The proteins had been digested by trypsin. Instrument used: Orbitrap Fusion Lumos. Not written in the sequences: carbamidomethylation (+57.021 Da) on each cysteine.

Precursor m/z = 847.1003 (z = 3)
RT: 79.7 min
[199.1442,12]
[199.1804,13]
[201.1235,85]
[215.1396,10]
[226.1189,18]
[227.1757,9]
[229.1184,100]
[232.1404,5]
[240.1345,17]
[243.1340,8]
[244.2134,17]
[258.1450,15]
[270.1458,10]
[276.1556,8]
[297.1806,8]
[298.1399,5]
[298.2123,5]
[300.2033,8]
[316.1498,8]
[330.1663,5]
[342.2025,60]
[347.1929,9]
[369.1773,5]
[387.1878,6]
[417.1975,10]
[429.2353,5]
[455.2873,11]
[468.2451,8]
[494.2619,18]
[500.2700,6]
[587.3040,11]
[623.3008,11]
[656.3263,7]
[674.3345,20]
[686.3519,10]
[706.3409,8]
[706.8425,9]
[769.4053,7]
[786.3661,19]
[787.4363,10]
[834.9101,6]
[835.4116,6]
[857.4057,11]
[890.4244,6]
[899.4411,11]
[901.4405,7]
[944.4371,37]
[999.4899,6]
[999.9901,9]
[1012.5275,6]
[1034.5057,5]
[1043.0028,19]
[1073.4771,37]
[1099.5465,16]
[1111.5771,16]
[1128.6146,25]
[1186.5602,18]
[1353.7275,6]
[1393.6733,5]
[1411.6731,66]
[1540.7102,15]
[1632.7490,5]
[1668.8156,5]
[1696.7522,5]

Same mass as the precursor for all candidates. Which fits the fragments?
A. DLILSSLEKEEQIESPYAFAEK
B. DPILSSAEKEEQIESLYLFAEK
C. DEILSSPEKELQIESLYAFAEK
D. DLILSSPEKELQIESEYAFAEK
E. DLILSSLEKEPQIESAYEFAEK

DLILSSLEKEPQIESAYEFAEK, choice E.

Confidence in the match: 99%
Fragment annotation: 229.1184 [b2]; 201.1235 [a2]; 1411.6731 [y12]; 342.2025 [b3]; 1073.4771 [y9]; 944.4371 [y8]; 1128.6146 [b10]; 786.3661 [y6]; 1043.0028 [y18^2]; 1186.5602 [y10]; 494.2619 [y4]; 226.1189 [internal-PQ]; 1099.5465 [y19^2]; 1540.7102 [y13]; 258.1450 [y2-18]; 199.1804 [internal-LI-28]; 857.4057 [y7]; 455.2873 [b4]; 623.3008 [y5]; 215.1396 [internal-LE-28]; 417.1975 [internal-SSLE]; 999.9901 [y17^2 13C]; 227.1757 [internal-LI]; 706.8425 [y12^2 13C]; 347.1929 [y3]; 276.1556 [y2]; 243.1340 [internal-LE]; 468.2451 [internal-EPQI]; 706.3409 [y12^2]; 999.4899 [y17^2]; 835.4116 [y14^2 13C]; 890.4244 [y15-18^2]; 1353.7275 [b12]; 387.1878 [internal-EKE]; 500.2700 [internal-LEKE]; 834.9101 [y14^2]; 330.1663 [y3-17]; 369.1773 [internal-EKE-18]; 1393.6733 [y12-18]; 1668.8156 [y14]